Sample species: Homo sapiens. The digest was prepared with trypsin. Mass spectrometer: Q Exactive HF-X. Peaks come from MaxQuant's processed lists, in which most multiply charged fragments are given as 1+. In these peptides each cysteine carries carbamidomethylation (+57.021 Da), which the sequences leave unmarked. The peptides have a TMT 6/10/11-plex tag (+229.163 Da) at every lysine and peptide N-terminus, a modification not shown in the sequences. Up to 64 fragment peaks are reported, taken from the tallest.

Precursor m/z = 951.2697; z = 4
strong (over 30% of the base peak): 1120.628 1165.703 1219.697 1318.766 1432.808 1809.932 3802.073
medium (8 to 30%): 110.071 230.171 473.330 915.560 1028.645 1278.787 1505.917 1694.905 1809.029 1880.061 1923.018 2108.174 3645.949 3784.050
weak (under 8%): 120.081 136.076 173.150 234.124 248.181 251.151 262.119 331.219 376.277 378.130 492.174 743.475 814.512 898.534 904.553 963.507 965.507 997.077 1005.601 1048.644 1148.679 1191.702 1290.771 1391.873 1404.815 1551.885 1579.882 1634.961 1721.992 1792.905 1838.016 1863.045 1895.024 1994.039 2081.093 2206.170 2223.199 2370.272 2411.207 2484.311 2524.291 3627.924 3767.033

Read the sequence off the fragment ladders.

The neutral mass is 3801.050 Da for the 4+ precursor at m/z 951.2697.

For the y series, read from the C-terminus and start from water plus a proton (19.018):
y1 376.277: +357.259 = K(+229.16)
y2 473.330: +97.053 = P
y4 743.475: +270.145 = a gap (could be N + R, in either order)
y5 814.512: +71.037 = A
y6 915.560: +101.048 = T
y7 1028.645: +113.085 = L/I
y8 1165.703: +137.058 = H
y9 1278.787: +113.084 = L/I
y10 1391.873: +113.086 = L/I
y11 1505.917: +114.044 = N
y12 1634.961: +129.044 = E
y13 1721.992: +87.031 = S
y14 1809.029: +87.037 = S
y15 1880.061: +71.032 = A
y17 2108.174: +228.113 = a gap (could be D + L/I, or E + V, or M + P, in either order)
y18 2223.199: +115.025 = D
y19 2370.272: +147.073 = F
y20 2484.311: +114.039 = N
From the last y ion to the whole peptide (MH+): 1317.75 = an unresolved gap

b series | from N-terminus | start H+ (1.007):
b1 331.219: +330.212 = T with the terminal +229.16
b ion 904.553: +573.334 = an unresolved gap
b ion 1005.601: +101.048 = T
b ion 1120.628: +115.027 = D
b ion 1219.697: +99.069 = V
b ion 1318.766: +99.069 = V
b ion 1432.808: +114.042 = N
b ion 1579.882: +147.074 = F
b ion 1694.905: +115.023 = D
b ion 1809.932: +115.027 = D
b ion 1923.018: +113.086 = L/I
b ion 1994.039: +71.021 = A
b ion 2411.207: +417.168 = an unresolved gap
b ion 2524.291: +113.084 = L/I

Reading, N- to C-terminus: T<573.334>TDVVNFDDLASSENLLHLTA<270.145>PK (unresolved stretches are given as masses). L stands for leucine or isoleucine, which have the same mass.

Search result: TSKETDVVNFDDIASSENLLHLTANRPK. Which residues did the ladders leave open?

573.334: SK(+229.16)E, 573.333 by calculation
270.145: NR, 270.144 by calculation
Calculated mass 3801.052 Da; observed 3801.050 Da.

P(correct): 99%
Explained peaks:
| m/z | ion |
|---|---|
| 110.071 | immonium H |
| 120.081 | immonium F |
| 230.171 | whole tag |
| 234.124 | int. NF-CO |
| 251.151 | int. LH |
| 262.119 | int. NF |
| 331.219 | b1 |
| 376.277 | y1 |
| 378.130 | int. FDD |
| 473.330 | y2 |
| 492.174 | int. NFDD |
| 743.475 | y4 |
| 814.512 | y5 |
| 898.534 | y6-NH3 |
| 904.553 | b4 |
| 915.560 | y6 |
| 997.077 | y16++ |
| 1005.601 | b5 |
| 1028.645 | y7 |
| 1120.628 | b6 |
| 1148.679 | y8-NH3 |
| 1165.703 | y8 |
| 1191.702 | a7 |
| 1219.697 | b7 |
| 1278.787 | y9 |
| 1290.771 | a8 |
| 1318.766 | b8 |
| 1391.873 | y10 |
| 1404.815 | a9 |
| 1432.808 | b9 |
| 1505.917 | y11 |
| 1551.885 | a10 |
| 1579.882 | b10 |
| 1634.961 | y12 |
| 1694.905 | b11 |
| 1721.992 | y13 |
| 1792.905 | b12-NH3 |
| 1809.029 | y14 |
| 1809.932 | b12 |
| 1863.045 | y15-NH3 |
| 1880.061 | y15 |
| 1895.024 | a13 |
| 1923.018 | b13 |
| 1994.039 | b14 |
| 2081.093 | b15 |
| 2108.174 | y17 |
| 2206.170 | y18-NH3 |
| 2223.199 | y18 |
| 2370.272 | y19 |
| 2411.207 | b18 |
| 2484.311 | y20 |
| 2524.291 | b19 |
| 3802.073 | parent |